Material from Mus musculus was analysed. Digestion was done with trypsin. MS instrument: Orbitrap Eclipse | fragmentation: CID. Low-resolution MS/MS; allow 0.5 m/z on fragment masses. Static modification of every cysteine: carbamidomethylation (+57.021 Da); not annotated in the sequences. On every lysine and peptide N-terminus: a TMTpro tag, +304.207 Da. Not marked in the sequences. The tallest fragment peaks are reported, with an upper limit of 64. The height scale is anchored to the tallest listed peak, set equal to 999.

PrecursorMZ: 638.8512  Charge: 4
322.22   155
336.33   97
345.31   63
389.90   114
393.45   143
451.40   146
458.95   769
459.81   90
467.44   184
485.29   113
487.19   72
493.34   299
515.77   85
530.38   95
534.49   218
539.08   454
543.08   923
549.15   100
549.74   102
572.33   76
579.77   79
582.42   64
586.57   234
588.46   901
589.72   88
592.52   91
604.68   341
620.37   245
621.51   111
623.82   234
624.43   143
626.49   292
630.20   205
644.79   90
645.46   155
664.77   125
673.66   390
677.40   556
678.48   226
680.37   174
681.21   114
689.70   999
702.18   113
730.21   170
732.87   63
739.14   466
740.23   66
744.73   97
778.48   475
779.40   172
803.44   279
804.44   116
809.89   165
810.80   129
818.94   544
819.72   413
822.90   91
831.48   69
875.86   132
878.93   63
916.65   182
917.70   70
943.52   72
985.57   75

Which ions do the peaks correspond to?
y2 +FR	322.22
y5 +ANL	620.37
y6 +G	677.40
y7 +T	778.48
y7++	389.90
y12++	604.68
y14++ +IG	689.70
y15++ +V	739.14
y16++ +C	818.94
b3 +LGI	588.46
b4++ +T	345.31
b6 +NL	916.65
b6++	458.95
b11++	702.18
b14++ +DGS	831.48
y5 isotope	621.51
y6 isotope	678.48
y7 isotope	779.40
b6 isotope	917.70

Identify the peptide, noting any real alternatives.
LGITNLCVIGGDGSLTGANLFR [0.99]

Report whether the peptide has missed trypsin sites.
Missed sites: 0.

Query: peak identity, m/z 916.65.
The m/z 916.65 peak is b6, meaning the first 6 residues (LGITNL), charge 1+.

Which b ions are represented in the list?
b3, b4, b6, b11 and b14.